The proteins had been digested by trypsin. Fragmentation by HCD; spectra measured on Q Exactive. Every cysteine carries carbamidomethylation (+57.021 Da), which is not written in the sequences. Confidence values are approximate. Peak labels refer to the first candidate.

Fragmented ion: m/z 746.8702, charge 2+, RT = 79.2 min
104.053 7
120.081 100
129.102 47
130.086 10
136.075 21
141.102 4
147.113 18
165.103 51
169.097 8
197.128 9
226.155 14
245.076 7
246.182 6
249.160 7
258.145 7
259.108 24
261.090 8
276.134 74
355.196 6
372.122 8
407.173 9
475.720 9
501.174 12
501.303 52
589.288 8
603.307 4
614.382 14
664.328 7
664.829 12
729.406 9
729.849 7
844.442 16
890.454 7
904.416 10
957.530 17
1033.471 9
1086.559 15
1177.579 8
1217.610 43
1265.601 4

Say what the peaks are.
147.113 y1 +K; 501.303 y4 +PKE; 614.382 y5 +L; 729.406 y6 +D; 844.442 y7 +D; 957.530 y8 +L; 1086.559 y9 +E; 276.134 b2 +FQ; 407.173 b3 +M; 1217.610 b10; 129.102 y1-H2O; 130.086 y1-NH3; 258.145 y2-H2O; 664.328 y11-H2O²⁺; 664.829 y11-NH3²⁺; 259.108 b2-NH3; 226.155 PK internal; 261.090 ME internal; 355.196 PKE internal; 104.053 imm. M; 120.081 imm. F

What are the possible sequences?
FQMELDDLPKEK
Confidence: 0.99